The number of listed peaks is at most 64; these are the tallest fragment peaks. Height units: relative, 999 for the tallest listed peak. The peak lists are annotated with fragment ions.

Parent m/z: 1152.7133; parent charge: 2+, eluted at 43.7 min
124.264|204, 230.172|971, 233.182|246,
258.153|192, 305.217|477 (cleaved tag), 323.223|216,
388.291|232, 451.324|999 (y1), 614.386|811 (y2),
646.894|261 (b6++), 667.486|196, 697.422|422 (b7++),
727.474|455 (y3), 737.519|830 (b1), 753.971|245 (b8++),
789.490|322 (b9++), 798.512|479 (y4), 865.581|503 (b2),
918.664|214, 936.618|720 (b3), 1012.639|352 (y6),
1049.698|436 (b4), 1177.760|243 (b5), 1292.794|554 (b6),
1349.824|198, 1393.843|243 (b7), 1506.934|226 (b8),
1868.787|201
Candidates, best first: {"(tmtpro)-K(tmtpro)QALQDTLALYK(tmtpro)": "almost certain"}
Elemental formula: C87[13C]21H181N19[15N]6O28 | Calculated monoisotopic mass: 2303.4035 Da | Error: +3.7 ppm | Matched intensity: 75% | Cleavages seen: 11 of 11 | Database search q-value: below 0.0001 | Protein match: Spectrin beta chain, non-erythrocytic 1 (Sptbn1, Q62261) | Location: 842-853 | Measured neutral mass: 2303.412 Da | Order taken from the database: none

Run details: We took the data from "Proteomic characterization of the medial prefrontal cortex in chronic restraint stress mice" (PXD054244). Material from Mus musculus was analysed. Recorded for this sample: material: medial prefrontal cortex. Enzyme used for proteolysis: trypsin. Acquisition was done on Orbitrap Fusion Lumos.